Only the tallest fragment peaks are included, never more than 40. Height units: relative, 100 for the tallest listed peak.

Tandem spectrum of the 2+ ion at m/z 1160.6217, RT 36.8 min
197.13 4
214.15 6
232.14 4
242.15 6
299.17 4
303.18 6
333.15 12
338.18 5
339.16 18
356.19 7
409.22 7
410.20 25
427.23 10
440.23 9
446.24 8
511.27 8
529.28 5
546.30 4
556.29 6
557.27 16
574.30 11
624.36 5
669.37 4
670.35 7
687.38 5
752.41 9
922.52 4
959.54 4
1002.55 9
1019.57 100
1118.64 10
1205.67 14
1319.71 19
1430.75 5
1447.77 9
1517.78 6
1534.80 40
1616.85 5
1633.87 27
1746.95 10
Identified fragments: int(VP) = 197.13, a_2 = 214.15, y_2 = 232.14, b_2 = 242.15, int(INA) = 299.17, y_3 = 303.18, int(NAF) = 333.15, b_3-H2O = 338.18, b_3-NH3 = 339.16, b_3 = 356.19, b_4-H2O = 409.22, b_4-NH3 = 410.20, b_4 = 427.23, y_4 = 440.23, int(INAF) = 446.24, y_5 = 511.27, a_5 = 546.30, b_5-H2O = 556.29, b_5-NH3 = 557.27, b_5 = 574.30, y_6 = 624.36, b_6-H2O = 669.37, b_6-NH3 = 670.35, b_6 = 687.38, y_7 = 752.41, y_9 = 922.52, y_10-NH3 = 1002.55, y_10 = 1019.57, y_11 = 1118.64, y_12 = 1205.67, y_13 = 1319.71, y_14-NH3 = 1430.75, y_14 = 1447.77, y_15-NH3 = 1517.78, y_15 = 1534.80, y_16-NH3 = 1616.85, y_16 = 1633.87, y_17 = 1746.95
Proposed peptide: QINAFIVSQNSVPGIQLAHAGR 0.99
Molecular formula: C102H166N32O30 | Monoisotopic mass: 2319.2448 Da | Error: -6.9 ppm | Bond coverage: 18 of 21 | Source protein: NADH:flavin oxidoreductase/NADH oxidase (Fjoh_1165, A5FKS1) | Location: 85-106 | Protein's organism: Flavobacterium johnsoniae | Order not shown by the fragments: Q1-I2, G14-I15, G21-R22

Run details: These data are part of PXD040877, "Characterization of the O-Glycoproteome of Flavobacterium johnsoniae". Sample organism: Flavobacterium johnsoniae UW101. Experimental condition: strain: UW101; material: soluble fraction; extract: SDS-PAGE gel bands, trypsin digest. The digesting enzyme was trypsin. Acquisition instrument: Orbitrap Fusion Lumos.